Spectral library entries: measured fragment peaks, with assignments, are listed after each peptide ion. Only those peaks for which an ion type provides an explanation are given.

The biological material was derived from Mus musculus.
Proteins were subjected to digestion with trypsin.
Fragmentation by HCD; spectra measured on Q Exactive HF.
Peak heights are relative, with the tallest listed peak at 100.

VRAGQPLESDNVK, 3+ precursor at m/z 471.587
101.07 ... 4 = Imm-Q
102.06 ... 3 = Imm-E
112.09 ... 2 = Imm-R-NH3
129.10 ... 18 = y1-H2O
130.09 ... 9 = y1-NH3
147.11 ... 11 = y1
183.15 ... 12 = PL-CO internal
211.14 ... 4 = PL internal
239.15 ... 3 = b2-NH3
246.18 ... 4 = y2
248.14 ... 3 = b5-NH3^2
256.18 ... 3 = b2
256.65 ... 8 = b5^2
296.66 ... 5 = b6-NH3^2
305.18 ... 13 = b6^2
317.11 ... 3 = SDN internal
340.19 ... 3 = PLE internal
343.20 ... 2 = y3-NH3
360.22 ... 7 = y3
384.23 ... 7 = b4
446.15 ... 3 = ESDN internal
451.24 ... 6 = y8^2
484.30 ... 13 = a5
495.27 ... 4 = b5-NH3
512.29 ... 100 = b5
562.29 ... 14 = y5
673.32 ... 10 = y6-H2O
691.33 ... 41 = y6
705.40 ... 3 = b7-NH3
722.43 ... 3 = b7
804.40 ... 9 = y7
901.46 ... 4 = y8
Certainty: 99%

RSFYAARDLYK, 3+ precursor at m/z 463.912
120.08 ... 10 = Imm-F
129.10 ... 52 = y1-H2O
130.09 ... 49 = y1-NH3
136.08 ... 61 = Imm-Y
147.11 ... 45 = y1
310.18 ... 9 = y2
391.21 ... 12 = b3
423.26 ... 4 = y3
458.24 ... 5 = p-NH3^3
475.73 ... 9 = b8-NH3^2
484.24 ... 100 = b8^2
526.28 ... 3 = a4
532.27 ... 3 = b9-NH3^2
540.78 ... 36 = b9^2
554.27 ... 9 = b4
608.32 ... 70 = y10-H2O^2
613.81 ... 5 = b10-NH3^2
622.31 ... 32 = b10^2
625.31 ... 3 = b5
836.45 ... 4 = y7
950.45 ... 3 = b8-NH3
Certainty: 99%